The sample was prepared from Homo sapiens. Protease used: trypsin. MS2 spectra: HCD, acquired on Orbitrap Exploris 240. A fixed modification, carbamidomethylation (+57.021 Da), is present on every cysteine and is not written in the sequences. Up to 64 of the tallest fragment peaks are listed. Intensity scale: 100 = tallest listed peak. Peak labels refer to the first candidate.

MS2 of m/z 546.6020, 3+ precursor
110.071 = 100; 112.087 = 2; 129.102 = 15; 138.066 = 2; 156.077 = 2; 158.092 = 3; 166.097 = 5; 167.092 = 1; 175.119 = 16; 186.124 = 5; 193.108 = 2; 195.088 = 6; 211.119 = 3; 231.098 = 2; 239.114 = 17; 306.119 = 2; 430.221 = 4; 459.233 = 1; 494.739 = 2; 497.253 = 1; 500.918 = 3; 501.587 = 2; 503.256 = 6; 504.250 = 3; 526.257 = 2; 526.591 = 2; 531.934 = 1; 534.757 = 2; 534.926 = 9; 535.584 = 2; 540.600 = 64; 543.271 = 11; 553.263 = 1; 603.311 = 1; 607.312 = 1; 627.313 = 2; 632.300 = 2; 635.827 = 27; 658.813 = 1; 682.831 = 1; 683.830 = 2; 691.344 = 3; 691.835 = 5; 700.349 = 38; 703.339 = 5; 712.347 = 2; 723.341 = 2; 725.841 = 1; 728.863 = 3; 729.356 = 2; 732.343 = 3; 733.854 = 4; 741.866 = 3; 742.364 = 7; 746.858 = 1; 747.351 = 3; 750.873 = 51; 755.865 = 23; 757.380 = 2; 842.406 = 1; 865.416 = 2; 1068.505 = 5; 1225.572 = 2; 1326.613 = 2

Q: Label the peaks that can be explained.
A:
  175.119 y1 +R
  503.256 y4 +AQE
  632.300 y5 +E
  703.339 y6 +A
  430.221 y7++ +R
  494.739 y8++ +E
  543.271 y9++ +P
  607.312 y10++ +K
  635.827 y11++ +G
  700.349 y12++ +E
  750.873 y13++ +T
  500.918 y13+++
  239.114 b2 +HT
  553.263 b5 +EGK
  732.343 b13++
  158.092 y1-NH3
  842.406 y7-NH3
  1068.505 y9-NH3
  534.757 y9-NH3++
  627.313 y11-NH3++
  691.344 y12-H2O++
  691.835 y12-NH3++
  741.866 y13-H2O++
  742.364 y13-NH3++
  459.233 b8-H2O++
  658.813 b12-H2O++
  723.341 b13-H2O++
  211.119 a2
  540.600 precursor-H2O+++
  186.124 GK internal
  231.098 TE internal
  110.071 immonium H
  112.087 immonium R-NH3

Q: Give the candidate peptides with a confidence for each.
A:
1. HTEGKPERAEAQER	99%